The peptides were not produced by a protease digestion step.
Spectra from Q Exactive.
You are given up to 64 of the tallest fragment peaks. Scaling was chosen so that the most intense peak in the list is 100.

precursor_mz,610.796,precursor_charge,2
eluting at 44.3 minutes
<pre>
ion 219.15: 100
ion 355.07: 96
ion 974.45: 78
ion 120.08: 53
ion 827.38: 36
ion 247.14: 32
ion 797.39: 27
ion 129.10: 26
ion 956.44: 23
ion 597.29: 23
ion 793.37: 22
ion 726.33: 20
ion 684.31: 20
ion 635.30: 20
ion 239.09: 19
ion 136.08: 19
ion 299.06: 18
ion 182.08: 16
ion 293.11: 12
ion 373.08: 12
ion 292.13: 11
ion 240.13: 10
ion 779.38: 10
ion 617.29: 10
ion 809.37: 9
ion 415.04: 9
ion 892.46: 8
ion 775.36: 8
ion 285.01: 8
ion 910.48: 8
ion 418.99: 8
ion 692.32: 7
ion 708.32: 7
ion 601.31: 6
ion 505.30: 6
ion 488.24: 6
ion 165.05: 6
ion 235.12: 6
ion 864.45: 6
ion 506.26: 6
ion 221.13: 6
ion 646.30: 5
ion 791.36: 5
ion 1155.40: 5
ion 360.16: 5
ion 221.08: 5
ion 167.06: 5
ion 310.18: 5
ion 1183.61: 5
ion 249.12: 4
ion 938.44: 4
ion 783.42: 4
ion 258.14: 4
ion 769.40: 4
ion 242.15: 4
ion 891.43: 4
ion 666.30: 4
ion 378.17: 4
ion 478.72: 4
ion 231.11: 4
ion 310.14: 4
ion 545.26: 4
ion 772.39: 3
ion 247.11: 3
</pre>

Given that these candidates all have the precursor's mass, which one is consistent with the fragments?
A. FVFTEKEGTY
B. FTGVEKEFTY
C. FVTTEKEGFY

Choice A (FVFTEKEGTY). In terms of matched b and y ions, the counts are 6 for A, 2 for B and 4 for C.

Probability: 99%
Matched peaks:
y_1+ +Y 182.08
y_5+ 597.29
y_6+ +E 726.33
y_7+ +T 827.38
y_8+ +F 974.45
b_2+ +FV 247.14
y_6-H2O+ 708.32
y_7-H2O+ 809.37
y_8-H2O+ 956.44
y_8-H2O++ 478.72
a_2+ 219.15
int FTE-H2O 360.16
int FTE 378.17
int TEKE 488.24
int FTEK 506.26
immonium Y 136.08